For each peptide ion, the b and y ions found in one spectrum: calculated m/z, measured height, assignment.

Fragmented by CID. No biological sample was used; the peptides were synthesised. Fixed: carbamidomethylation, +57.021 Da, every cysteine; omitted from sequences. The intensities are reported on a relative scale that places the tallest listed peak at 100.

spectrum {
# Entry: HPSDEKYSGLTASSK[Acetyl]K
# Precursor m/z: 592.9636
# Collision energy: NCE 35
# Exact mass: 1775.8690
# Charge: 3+
1083.57 = 8 <y10>
920.50 = 20 <y9>
857.38 = 1 <b7>
833.47 = 15 <y8>
820.41 = 100 <y15^2>
815.89 = 6 <b15^2>
776.45 = 9 <y7>
771.89 = 63 <y14^2>
730.84 = 3 <b14^2>
728.37 = 9 <y13^2>
694.32 = 6 <b6>
687.32 = 3 <b13^2>
670.86 = 33 <y12^2>
663.37 = 51 <y6>
643.80 = 3 <b12^2>
608.29 = 3 <b11^2>
606.34 = 4 <y11^2>
566.22 = 7 <b5>
562.32 = 32 <y5>
557.76 = 10 <b10^2>
542.29 = 8 <y10^2>
501.22 = 2 <b9^2>
491.28 = 22 <y4>
472.71 = 4 <b8^2>
460.76 = 1 <y9^2>
437.18 = 8 <b4>
429.19 = 5 <b7^2>
404.25 = 7 <y3>
388.73 = 1 <y7^2>
347.66 = 1 <b6^2>
332.19 = 1 <y6^2>
317.22 = 3 <y2>
235.12 = 32 <b2>
}

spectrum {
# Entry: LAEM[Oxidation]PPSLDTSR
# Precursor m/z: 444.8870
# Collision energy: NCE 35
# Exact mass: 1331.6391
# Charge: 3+
872.45 = 8 <y8>
855.43 = 10 <b8>
775.39 = 6 <y7>
742.34 = 2 <b7>
610.28 = 43 <y11^2>
591.31 = 2 <y5>
574.77 = 100 <y10^2>
558.26 = 8 <b5>
510.24 = 16 <y9^2>
478.23 = 24 <y4>
461.21 = 31 <b4>
436.73 = 65 <y8^2>
388.20 = 4 <y7^2>
363.20 = 10 <y3>
314.17 = 8 <b3>
262.15 = 4 <y2>
185.13 = 39 <b2>
175.12 = 6 <y1>
}

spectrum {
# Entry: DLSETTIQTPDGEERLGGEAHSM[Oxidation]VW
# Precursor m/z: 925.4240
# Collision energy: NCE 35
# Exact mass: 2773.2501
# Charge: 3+
1573.71 = 1 <y14>
1516.68 = 2 <y13>
1387.64 = 1 <y12>
1285.59 = 16 <b24^2>
1273.58 = 27 <y23^2>
1258.60 = 2 <y11>
1236.05 = 4 <b23^2>
1230.06 = 13 <y22^2>
1201.56 = 2 <b11>
1165.54 = 42 <y21^2>
1119.02 = 2 <b21^2>
1115.02 = 47 <y20^2>
1102.50 = 2 <y10>
1086.53 = 3 <b10>
1064.49 = 43 <y19^2>
1050.49 = 3 <b20^2>
1007.95 = 74 <y18^2>
989.48 = 15 <b9>
950.45 = 3 <b18^2>
943.92 = 36 <y17^2>
893.40 = 100 <y16^2>
888.43 = 10 <b8>
875.37 = 7 <y7>
844.87 = 5 <y15^2>
836.89 = 7 <b15^2>
787.36 = 14 <y14^2>
760.37 = 10 <b7>
746.33 = 2 <y6>
675.29 = 3 <y5>
647.29 = 7 <b6>
546.24 = 3 <b5>
538.23 = 3 <y4>
451.20 = 1 <y3>
445.19 = 2 <b4>
316.15 = 2 <b3>
304.17 = 1 <y2>
}

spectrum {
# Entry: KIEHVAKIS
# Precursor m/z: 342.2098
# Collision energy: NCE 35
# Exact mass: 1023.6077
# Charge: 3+
517.33 = 43 <y5>
508.29 = 57 <b4>
460.29 = 29 <b8^2>
448.76 = 100 <y8^2>
418.27 = 86 <y4>
392.22 = 29 <y7^2>
327.70 = 29 <y6^2>
304.18 = 29 <b5^2>
259.17 = 86 <y5^2>
254.65 = 43 <b4^2>
}

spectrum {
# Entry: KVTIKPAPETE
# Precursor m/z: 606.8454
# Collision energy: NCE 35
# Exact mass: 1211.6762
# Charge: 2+
1084.59 = 56 <y10>
1065.63 = 6 <b10>
985.52 = 100 <y9>
964.58 = 23 <b9>
884.47 = 17 <y8>
835.54 = 5 <b8>
771.39 = 39 <y7>
738.49 = 46 <b7>
667.45 = 3 <b6>
643.29 = 50 <y6>
570.40 = 43 <b5>
546.24 = 5 <y5>
542.80 = 12 <y10^2>
533.32 = 49 <b10^2>
493.26 = 2 <y9^2>
482.79 = 19 <b9^2>
475.20 = 42 <y4>
442.30 = 24 <b4>
418.27 = 2 <b8^2>
369.75 = 1 <b7^2>
329.22 = 4 <b3>
249.11 = 15 <y2>
228.17 = 10 <b2>
}

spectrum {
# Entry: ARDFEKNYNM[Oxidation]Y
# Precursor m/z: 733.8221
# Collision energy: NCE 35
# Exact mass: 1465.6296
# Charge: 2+
1239.50 = 4 <y9>
1138.53 = 41 <b9>
1124.47 = 15 <y8>
1024.48 = 52 <b8>
977.40 = 11 <y7>
861.42 = 48 <b7>
848.36 = 22 <y6>
747.38 = 100 <b6>
720.27 = 22 <y5>
698.30 = 22 <y10^2>
643.29 = 70 <b10^2>
620.25 = 48 <y9^2>
619.28 = 100 <b5>
606.22 = 19 <y4>
569.77 = 11 <b9^2>
512.75 = 22 <b8^2>
490.24 = 22 <b4>
489.21 = 4 <y7^2>
443.16 = 30 <y3>
431.21 = 4 <b7^2>
343.17 = 26 <b3>
329.12 = 22 <y2>
228.15 = 7 <b2>
}

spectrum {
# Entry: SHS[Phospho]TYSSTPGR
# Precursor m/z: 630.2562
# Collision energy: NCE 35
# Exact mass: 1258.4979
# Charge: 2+
1085.39 = 3 <b10>
1035.41 = 80 <y9>
931.32 = 20 <b8>
868.42 = 91 <y8>
830.27 = 8 <b7>
767.37 = 50 <y7>
743.24 = 12 <b6>
656.21 = 21 <b5>
604.30 = 100 <y6>
586.74 = 29 <y10^2>
543.20 = 7 <b10^2>
518.21 = 12 <y9^2>
517.27 = 48 <y5>
514.69 = 3 <b9^2>
493.14 = 5 <b4>
430.24 = 36 <y4>
392.10 = 8 <b3>
329.19 = 88 <y3>
232.14 = 5 <y2>
225.10 = 81 <b2>
}

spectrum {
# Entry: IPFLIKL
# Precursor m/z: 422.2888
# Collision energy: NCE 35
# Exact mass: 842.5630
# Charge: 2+
730.49 = 22 <y6>
712.48 = 7 <b6>
633.43 = 23 <y5>
584.38 = 6 <b5>
486.36 = 4 <y4>
471.30 = 3 <b4>
373.28 = 5 <y3>
365.75 = 100 <y6^2>
358.21 = 4 <b3>
356.74 = 4 <b6^2>
317.22 = 6 <y5^2>
260.20 = 3 <y2>
211.14 = 7 <b2>
132.10 = 2 <y1>
}